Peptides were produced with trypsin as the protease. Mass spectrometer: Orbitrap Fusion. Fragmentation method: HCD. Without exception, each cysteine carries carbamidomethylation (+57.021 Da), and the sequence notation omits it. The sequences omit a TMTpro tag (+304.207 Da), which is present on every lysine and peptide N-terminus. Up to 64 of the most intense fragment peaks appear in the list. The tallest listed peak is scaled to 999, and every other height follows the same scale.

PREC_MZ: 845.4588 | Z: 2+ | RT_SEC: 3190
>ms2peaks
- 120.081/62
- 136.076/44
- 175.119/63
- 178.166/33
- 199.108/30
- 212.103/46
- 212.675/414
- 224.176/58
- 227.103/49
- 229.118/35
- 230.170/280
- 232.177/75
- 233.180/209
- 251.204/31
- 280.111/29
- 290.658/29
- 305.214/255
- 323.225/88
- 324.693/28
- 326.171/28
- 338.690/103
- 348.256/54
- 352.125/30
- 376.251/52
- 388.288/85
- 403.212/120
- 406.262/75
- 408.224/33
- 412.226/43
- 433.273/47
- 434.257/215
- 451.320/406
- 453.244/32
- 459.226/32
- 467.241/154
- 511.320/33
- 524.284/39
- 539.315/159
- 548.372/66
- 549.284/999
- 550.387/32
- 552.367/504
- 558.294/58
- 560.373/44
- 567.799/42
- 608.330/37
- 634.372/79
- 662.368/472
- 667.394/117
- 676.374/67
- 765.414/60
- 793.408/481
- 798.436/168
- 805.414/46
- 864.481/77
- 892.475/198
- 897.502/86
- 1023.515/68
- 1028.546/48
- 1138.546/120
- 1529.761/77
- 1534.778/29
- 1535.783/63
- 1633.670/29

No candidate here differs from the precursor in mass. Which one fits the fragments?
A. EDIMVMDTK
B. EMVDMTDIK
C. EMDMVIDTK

A - EDIMVMDTK. Series b and y, matched ions: 13 for A, 2 for B and 6 for C.

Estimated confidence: 99%
Labelled peaks: {"451.320": "y1", "552.367": "y2", "667.394": "y3", "798.436": "y4", "897.502": "y5", "1028.546": "y6", "434.257": "b1", "549.284": "b2", "662.368": "b3", "793.408": "b4", "892.475": "b5", "1023.515": "b6", "1138.546": "b7", "406.262": "a1", "634.372": "a3", "765.414": "a4", "864.481": "a5", "229.118": "DI internal", "459.226": "DIMV internal", "305.214": "cleaved tag"}